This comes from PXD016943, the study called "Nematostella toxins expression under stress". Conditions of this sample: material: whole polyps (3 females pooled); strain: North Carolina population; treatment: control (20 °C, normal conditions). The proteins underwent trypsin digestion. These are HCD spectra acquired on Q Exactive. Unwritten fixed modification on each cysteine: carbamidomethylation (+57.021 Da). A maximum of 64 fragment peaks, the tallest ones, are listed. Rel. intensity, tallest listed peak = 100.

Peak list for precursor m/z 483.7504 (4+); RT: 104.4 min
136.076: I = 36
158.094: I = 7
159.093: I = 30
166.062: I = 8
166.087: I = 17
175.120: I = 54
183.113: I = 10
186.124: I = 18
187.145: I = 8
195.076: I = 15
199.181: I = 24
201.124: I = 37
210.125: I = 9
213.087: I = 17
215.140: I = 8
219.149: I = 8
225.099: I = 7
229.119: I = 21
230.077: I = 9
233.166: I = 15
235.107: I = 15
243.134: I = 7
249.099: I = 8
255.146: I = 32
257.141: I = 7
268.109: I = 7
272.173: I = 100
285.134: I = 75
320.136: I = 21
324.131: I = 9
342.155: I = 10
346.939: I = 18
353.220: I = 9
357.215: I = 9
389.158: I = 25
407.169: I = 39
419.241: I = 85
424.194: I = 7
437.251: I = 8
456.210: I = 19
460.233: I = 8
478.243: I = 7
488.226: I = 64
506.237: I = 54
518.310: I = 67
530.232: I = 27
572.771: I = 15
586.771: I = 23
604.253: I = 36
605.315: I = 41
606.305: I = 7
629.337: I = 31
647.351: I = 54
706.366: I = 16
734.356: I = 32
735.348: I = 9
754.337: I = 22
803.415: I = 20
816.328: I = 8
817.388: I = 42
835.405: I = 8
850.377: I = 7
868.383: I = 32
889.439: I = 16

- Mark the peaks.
  158.094 y1-NH3
175.120 y1
201.124 internal-DI-CO
210.125 y3++
213.087 internal-DP
215.140 internal-IE-CO
229.119 internal-DI
243.134 internal-IE
255.146 y2-NH3
257.141 a2
272.173 y2
285.134 b2
342.155 b3
357.215 internal-KDI
419.241 y3
456.210 internal-DPDK
518.310 y4
530.232 b9++
586.771 b10++
604.253 b5
629.337 y5-H2O
647.351 y5
816.328 b7

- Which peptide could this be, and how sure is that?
  FHGFDPDKDIIEVFPR
Conf.: 0.99
Not ruled out: none

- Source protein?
  Kynureninase (kynu, A7SCH8), residues 174 to 189.

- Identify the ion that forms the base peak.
  For m/z 272.173, the assignment is y2: the last 2 residues (PR), charge 1+.

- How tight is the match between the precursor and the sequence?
  The m/z should be 483.7467 in theory, so the error is +7.6 ppm.

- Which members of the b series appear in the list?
  b2, b3, b5, b7, b9 and b10.